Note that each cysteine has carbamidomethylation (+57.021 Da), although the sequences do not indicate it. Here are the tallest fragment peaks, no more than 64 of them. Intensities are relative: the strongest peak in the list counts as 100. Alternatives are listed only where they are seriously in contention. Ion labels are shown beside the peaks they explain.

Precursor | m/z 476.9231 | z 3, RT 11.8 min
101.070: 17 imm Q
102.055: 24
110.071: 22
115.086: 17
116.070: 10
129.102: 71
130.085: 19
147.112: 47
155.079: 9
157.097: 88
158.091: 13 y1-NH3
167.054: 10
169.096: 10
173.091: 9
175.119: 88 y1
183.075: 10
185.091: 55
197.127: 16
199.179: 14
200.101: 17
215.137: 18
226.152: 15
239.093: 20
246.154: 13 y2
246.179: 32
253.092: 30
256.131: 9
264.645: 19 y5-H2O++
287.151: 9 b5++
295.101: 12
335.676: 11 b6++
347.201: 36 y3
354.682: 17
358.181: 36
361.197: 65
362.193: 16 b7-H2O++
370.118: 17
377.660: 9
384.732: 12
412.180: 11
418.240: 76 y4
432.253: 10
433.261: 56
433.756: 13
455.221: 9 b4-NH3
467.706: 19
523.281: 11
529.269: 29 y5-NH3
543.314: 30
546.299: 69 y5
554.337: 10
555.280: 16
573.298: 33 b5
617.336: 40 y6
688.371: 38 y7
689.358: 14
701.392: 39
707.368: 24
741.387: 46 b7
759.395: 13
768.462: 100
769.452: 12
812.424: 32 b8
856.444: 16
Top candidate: KSQQTPAAAQATAR [99%]
PTMs: none
Chemical formula: C58H101N21O21
Error: -0.4 ppm
Backbone bonds with an ion: 9 of 13
Order not shown by the fragments: K1-T5

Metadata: The sample is from Marchantia polymorpha. Sample details: run type: fraction series; material: thallus with rhizoids; pooled conditions: Tak-1, Tak-2, Mpfer-1, Mpmri-1; extract: strong cation exchange fractionation; fraction: SCX fraction 7. The protein sample was treated with trypsin for digestion. These are HCD spectra acquired on Q Exactive Plus.